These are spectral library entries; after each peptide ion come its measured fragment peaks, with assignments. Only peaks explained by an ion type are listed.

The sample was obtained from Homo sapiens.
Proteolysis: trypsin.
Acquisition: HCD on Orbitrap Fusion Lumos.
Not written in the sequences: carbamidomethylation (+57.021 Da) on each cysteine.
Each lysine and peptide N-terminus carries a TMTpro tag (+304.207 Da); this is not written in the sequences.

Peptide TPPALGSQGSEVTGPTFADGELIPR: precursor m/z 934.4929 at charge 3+
-----
x=175.119 y=14 = y1
x=217.082 y=7 = internal SE
x=255.109 y=10 = internal GSQ-H2O
x=255.145 y=10 = y2-NH3
x=272.172 y=93 = y2
x=273.119 y=8 = internal GSQ
x=379.234 y=7 = internal PPAL
x=385.256 y=13 = y3
x=406.262 y=100 = b1
x=498.340 y=12 = y4
x=643.410 y=8 = a4
x=671.405 y=75 = b4
x=684.404 y=60 = y6
x=784.489 y=47 = b5
x=799.430 y=18 = y7
x=841.510 y=27 = b6
x=870.468 y=27 = y8
x=910.533 y=8 = b7-H2O
x=928.542 y=27 = b7
x=1017.537 y=16 = y9
x=1056.601 y=13 = b8
x=1113.621 y=6 = b9
x=1118.584 y=11 = y10
x=1200.651 y=6 = b10
x=1215.636 y=55 = y11
x=1216.639 y=57 = y11 isotope
x=1272.658 y=72 = y12
x=1329.694 y=17 = b11
x=1373.705 y=76 = y13
x=1428.764 y=11 = b12
x=1472.774 y=18 = y14
x=1473.776 y=24 = y14 isotope
x=1529.814 y=6 = b13
x=1530.814 y=7 = b13 isotope
x=1601.816 y=7 = y15
x=1602.818 y=8 = y15 isotope
-----
Estimated probability: 0.99